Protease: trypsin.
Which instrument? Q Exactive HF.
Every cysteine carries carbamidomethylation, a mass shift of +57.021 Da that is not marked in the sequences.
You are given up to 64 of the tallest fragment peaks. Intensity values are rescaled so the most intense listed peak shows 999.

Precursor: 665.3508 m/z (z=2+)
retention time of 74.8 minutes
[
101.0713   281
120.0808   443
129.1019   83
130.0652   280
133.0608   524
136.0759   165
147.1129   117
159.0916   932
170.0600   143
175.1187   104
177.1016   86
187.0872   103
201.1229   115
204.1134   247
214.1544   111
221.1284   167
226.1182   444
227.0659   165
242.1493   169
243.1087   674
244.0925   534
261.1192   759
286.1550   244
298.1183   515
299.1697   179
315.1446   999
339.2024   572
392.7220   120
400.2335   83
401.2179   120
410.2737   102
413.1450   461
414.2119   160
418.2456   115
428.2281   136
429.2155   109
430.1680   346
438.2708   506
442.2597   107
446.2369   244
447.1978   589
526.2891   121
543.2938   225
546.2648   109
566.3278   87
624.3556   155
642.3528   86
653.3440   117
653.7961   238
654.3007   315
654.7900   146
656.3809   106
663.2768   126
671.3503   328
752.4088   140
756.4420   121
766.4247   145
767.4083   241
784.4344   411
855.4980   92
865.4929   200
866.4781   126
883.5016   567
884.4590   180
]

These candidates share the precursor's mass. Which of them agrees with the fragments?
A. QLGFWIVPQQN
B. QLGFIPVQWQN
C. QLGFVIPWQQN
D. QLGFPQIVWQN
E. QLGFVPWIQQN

D - QLGFPQIVWQN.

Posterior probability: 99%
Assigned peaks: y1 = 133.06, y2 = 261.12, y3 = 447.20, y4 = 546.26, y7 = 884.46, b2 = 242.15, b3 = 299.17, b4 = 446.24, b5 = 543.29, b6 = 671.35, b7 = 784.43, b8 = 883.50, y2-H2O = 243.11, y2-NH3 = 244.09, y3-NH3 = 430.17, b4-H2O = 428.23, b4-NH3 = 429.22, b6-H2O = 653.34, b7-H2O = 766.42, b7-NH3 = 767.41, b8-H2O = 865.49, b8-NH3 = 866.48, a1 = 101.07, a2 = 214.15, a4 = 418.25, a7 = 756.44, PQ internal = 226.12, VW internal = 286.16, WQ internal = 315.14, PQI internal = 339.20, VWQ internal = 414.21, PQIV internal = 438.27, PQIVWQ internal = 752.41, imm(F) = 120.08, imm(W) = 159.09